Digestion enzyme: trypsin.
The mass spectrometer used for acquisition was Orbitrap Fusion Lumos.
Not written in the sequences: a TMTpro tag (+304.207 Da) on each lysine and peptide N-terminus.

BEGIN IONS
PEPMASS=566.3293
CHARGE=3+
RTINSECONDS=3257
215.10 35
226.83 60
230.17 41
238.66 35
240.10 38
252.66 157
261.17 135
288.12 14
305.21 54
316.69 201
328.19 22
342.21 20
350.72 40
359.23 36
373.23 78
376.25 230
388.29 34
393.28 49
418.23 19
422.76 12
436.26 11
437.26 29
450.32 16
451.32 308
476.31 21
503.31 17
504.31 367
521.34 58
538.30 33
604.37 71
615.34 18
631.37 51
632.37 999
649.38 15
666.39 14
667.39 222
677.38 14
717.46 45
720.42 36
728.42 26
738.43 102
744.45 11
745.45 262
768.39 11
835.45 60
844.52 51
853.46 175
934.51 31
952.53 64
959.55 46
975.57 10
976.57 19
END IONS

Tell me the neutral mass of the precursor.
Neutral mass: 1695.966 Da; formula: (m/z − 1.00728) × 3.

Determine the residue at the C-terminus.
K, lysine.

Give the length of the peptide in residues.
Peptide length = 10 residues.

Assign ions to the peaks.
451.32 y1, 667.39 y3, 738.43 y4, 853.46 y5, 952.53 y6, 376.25 b1, 504.31 b2, 632.37 b3, 745.45 b4, 844.52 b5, 959.55 b6, 649.38 y3-H2O, 720.42 y4-H2O, 835.45 y5-H2O, 418.23 y5-H2O++, 934.51 y6-H2O, 615.34 b3-NH3, 728.42 b4-NH3, 476.31 a2, 604.37 a3, 717.46 a4, 215.10 int(VD), 288.12 int(DAT), 328.19 int(IVD), 305.21 tag ion

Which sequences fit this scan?
AQQIVDATDK
P(correct): 99%

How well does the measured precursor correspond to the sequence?
+0.5 ppm, based on a calculated m/z of 566.3290.

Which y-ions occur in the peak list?
y1, y3, y4, y5 and y6.